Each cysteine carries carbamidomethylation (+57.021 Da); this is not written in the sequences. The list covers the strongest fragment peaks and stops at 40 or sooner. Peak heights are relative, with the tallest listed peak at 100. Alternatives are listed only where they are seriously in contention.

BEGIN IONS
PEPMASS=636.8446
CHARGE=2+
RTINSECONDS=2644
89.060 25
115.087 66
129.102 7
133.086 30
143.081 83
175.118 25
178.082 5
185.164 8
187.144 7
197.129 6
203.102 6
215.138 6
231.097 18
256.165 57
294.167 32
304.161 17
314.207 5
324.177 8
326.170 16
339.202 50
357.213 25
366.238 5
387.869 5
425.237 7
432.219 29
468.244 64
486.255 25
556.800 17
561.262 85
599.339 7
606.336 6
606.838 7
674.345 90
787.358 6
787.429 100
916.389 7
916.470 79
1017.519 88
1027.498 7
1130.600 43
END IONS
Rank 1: (+43.01)-VLTELLEQER, probability 0.99
Formula: C54H93N15O20
Calculated monoisotopic mass: 1271.6721 Da
Error: +2.0 ppm
Bonds covered: 9 of 9
Protein's organism: Homo sapiens
Measured neutral mass: 1271.675 Da
Stretches of unproven order: none
Peak identities: a1 at 115.087, b1 at 143.081, y1 at 175.118, int(LT-28) at 187.144, int(LT-18) at 197.129, int(TE-28) at 203.102, int(LT) at 215.138, int(TE) at 231.097, b2 at 256.165, y2 at 304.161, b3-18 at 339.202, b3 at 357.213, y3 at 432.219, b4-18 at 468.244, b4 at 486.255, y9-18^2 at 556.800, y4 at 561.262, b5 at 599.339, y5 at 674.345, y6 at 787.429, y7 at 916.470, y8 at 1017.519, y9 at 1130.600

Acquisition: The origin of the sample is Homo sapiens. Conditions of this sample: strain: HEK293T; material: cells. Proteins were proteolysed with trypsin. How were the ions fragmented? By HCD.